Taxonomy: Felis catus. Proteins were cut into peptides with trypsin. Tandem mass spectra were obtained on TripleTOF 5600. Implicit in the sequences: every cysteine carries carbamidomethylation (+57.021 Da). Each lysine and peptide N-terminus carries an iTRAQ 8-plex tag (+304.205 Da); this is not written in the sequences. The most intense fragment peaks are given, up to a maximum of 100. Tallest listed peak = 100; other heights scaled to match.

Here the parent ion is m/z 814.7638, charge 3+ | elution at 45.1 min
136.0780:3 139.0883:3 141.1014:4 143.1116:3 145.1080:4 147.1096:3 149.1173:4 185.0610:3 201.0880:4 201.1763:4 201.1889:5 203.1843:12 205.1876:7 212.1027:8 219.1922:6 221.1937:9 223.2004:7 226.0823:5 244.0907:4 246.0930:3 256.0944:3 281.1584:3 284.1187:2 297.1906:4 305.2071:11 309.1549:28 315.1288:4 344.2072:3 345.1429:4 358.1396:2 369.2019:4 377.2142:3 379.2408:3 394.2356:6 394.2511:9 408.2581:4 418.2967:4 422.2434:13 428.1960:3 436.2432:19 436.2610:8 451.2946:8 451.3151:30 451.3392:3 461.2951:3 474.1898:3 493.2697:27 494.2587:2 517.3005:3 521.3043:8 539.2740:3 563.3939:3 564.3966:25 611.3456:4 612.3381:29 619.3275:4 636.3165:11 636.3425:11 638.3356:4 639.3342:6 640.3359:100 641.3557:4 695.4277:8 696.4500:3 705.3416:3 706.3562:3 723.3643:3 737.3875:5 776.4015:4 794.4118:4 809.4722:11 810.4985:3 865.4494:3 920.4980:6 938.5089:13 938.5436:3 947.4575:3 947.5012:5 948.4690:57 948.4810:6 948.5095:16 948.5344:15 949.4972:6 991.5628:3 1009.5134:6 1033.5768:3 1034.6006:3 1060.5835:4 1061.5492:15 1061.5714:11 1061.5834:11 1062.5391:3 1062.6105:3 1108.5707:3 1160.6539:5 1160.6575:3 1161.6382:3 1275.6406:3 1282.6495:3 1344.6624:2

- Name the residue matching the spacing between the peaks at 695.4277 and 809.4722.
  The spacing of 114.0445 matches asparagine (N), whose residue mass is 114.0429.

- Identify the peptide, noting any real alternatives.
  MGFPPNIVDSAAENMIK 0.99

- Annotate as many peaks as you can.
  305.21 → whole tag
309.15 → internal-PPN
315.13 → internal-AEN
408.26 → a1
436.24 → b1
451.32 → y1
493.27 → b2
521.30 → internal-PPNIV
539.27 → internal-PNIVD
564.40 → y2
612.34 → a3
640.34 → b3
695.43 → y3
737.39 → b4
809.47 → y4
920.50 → y5-H2O
938.51 → y5
948.48 → b6
1033.58 → a7
1061.57 → b7
1275.64 → b9
1282.65 → y9
1344.66 → b10-H2O

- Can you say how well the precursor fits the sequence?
  With a calculated m/z of 814.7709, the error comes to -8.7 ppm.

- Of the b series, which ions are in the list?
  b1, b2, b3, b4, b6, b7 and b9.